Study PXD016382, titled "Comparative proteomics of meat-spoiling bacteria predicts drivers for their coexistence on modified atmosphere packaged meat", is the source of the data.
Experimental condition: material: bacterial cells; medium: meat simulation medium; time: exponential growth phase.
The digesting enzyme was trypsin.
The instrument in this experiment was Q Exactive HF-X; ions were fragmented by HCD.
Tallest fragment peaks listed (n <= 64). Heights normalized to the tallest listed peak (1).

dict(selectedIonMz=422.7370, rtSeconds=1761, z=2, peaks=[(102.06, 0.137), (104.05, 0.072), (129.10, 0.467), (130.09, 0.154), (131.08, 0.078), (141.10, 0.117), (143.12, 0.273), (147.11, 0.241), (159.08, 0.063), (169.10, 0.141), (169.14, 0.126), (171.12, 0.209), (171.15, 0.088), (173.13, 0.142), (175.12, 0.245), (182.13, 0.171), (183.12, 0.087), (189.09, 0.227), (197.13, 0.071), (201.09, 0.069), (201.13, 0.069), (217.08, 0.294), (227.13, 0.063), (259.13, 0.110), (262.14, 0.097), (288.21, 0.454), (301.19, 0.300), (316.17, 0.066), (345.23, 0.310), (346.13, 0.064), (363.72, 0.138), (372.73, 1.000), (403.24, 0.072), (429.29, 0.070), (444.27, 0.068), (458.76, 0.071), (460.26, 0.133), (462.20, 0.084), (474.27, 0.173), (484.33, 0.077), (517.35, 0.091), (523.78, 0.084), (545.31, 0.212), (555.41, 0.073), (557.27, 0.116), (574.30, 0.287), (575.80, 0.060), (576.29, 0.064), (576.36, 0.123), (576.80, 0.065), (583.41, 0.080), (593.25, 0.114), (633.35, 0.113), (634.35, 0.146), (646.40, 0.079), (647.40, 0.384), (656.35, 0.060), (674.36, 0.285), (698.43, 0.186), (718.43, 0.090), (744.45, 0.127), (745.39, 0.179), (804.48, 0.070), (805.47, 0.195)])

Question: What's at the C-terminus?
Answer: Arginine (R)

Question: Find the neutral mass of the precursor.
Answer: Using (m/z − 1.00728) × 2, the mass is 843.459 Da.

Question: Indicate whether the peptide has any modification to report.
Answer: No, none to report.

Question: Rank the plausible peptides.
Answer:
  VAEAADLR [very high]

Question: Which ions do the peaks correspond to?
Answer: [(288.21, "y2"), (674.36, "y6"), (143.12, "a2"), (175.12, "y1"), (545.31, "y5"), (171.12, "b2"), (745.39, "y7"), (474.27, "y4"), (102.06, "immonium E"), (403.24, "y3"), (656.35, "y6-H2O")]
Looks chimeric with: VPAFKPGK (2+), giving y1 147.11, b2 197.13, y3 301.19, y4 429.29, y5 576.36, y6 647.40, y7 744.45